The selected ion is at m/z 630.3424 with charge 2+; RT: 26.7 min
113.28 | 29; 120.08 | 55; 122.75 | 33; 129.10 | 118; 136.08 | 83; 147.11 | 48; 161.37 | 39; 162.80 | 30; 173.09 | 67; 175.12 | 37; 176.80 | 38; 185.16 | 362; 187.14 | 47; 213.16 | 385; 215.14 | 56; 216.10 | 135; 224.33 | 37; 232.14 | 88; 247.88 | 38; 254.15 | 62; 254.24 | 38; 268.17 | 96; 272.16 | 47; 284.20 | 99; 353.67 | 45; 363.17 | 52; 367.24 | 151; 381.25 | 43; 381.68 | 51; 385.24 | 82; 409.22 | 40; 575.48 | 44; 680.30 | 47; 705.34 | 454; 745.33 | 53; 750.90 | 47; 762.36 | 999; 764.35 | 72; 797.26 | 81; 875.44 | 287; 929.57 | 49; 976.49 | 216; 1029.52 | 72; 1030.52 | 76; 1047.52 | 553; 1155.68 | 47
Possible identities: {"IVATLGPAC(pam)STR": "70%"}
Fragment assignments:
113.28 | 29 [?]; 120.08 | 55 [?]; 122.75 | 33 [?]; 129.10 | 118 [?]; 136.08 | 83 [?]; 147.11 | 48 [?]; 161.37 | 39 [?]; 162.80 | 30 [?]; 173.09 | 67 [int. AT]; 175.12 | 37 [y1]; 176.80 | 38 [?]; 185.16 | 362 [a2]; 187.14 | 47 [int. TL-CO]; 213.16 | 385 [b2]; 215.14 | 56 [int. TL]; 216.10 | 135 [?]; 224.33 | 37 [?]; 232.14 | 88 [?]; 247.88 | 38 [?]; 254.15 | 62 [int. VAT-H2O]; 254.24 | 38 [?]; 268.17 | 96 [int. LGP]; 272.16 | 47 [int. VAT]; 284.20 | 99 [b3]; 353.67 | 45 [?]; 363.17 | 52 [?]; 367.24 | 151 [b4-H2O]; 381.25 | 43 [?]; 381.68 | 51 [y7^2+]; 385.24 | 82 [b4]; 409.22 | 40 [?]; 575.48 | 44 [?]; 680.30 | 47 [?]; 705.34 | 454 [y6]; 745.33 | 53 [y7-NH3]; 750.90 | 47 [?]; 762.36 | 999 [y7]; 764.35 | 72 [?]; 797.26 | 81 [?]; 875.44 | 287 [y8]; 929.57 | 49 [?]; 976.49 | 216 [y9]; 1029.52 | 72 [y10-H2O]; 1030.52 | 76 [y10-H2O isotope]; 1047.52 | 553 [y10]; 1155.68 | 47 [?]

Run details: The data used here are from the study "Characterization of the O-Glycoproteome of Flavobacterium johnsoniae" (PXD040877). The biological source of the sample is Flavobacterium johnsoniae UW101. Experimental condition: strain: UW101; extract: SDS-PAGE gel bands, trypsin digest. Digestion enzyme: trypsin. Acquired on Orbitrap Fusion Lumos.